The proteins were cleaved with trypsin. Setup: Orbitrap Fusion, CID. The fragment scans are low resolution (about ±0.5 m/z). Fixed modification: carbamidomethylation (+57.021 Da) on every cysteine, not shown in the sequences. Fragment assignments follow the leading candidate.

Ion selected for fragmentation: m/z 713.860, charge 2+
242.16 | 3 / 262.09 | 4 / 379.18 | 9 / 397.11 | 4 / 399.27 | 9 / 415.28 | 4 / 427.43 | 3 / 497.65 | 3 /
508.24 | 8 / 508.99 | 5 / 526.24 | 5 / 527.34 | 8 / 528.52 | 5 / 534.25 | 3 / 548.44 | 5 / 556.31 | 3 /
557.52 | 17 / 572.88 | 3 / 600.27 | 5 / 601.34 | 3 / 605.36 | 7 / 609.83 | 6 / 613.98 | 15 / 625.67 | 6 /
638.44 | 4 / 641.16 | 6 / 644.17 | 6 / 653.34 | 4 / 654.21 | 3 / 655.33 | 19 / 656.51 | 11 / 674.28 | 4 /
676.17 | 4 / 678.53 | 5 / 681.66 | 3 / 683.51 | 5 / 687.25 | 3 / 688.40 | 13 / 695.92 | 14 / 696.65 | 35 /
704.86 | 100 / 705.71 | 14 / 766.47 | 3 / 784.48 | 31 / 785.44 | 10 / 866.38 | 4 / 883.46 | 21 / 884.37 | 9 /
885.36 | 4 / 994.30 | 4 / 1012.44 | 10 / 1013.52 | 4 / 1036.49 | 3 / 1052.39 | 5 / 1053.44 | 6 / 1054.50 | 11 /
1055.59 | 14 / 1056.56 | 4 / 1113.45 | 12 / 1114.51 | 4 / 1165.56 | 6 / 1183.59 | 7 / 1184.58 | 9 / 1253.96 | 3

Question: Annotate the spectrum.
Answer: y2 +SR (262.09); y3 +H (399.27); y4 +Q (527.34); y5 +Q (655.33); y6 +E (784.48); y7 +V (883.46); y8 +E (1012.44); y9 +T (1113.45); y9^2 (557.52); y10^2 +L (613.98); b4 (415.28); b10 (1165.56); y5-NH3 (638.44); y6-H2O (766.47); y7-NH3 (866.38); b4-H2O (397.11); b5-H2O (526.24); prec-H2O^2 (704.86); y6+i (785.44); y7+i (884.37); y8+i (1013.52); y9+i (1114.51)

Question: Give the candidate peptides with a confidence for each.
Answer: EALTEVEQQHSR (prob. 99%)

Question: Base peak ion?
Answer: m/z 704.86 corresponds to prec-H2O^2, i.e. the whole peptide after loss of water.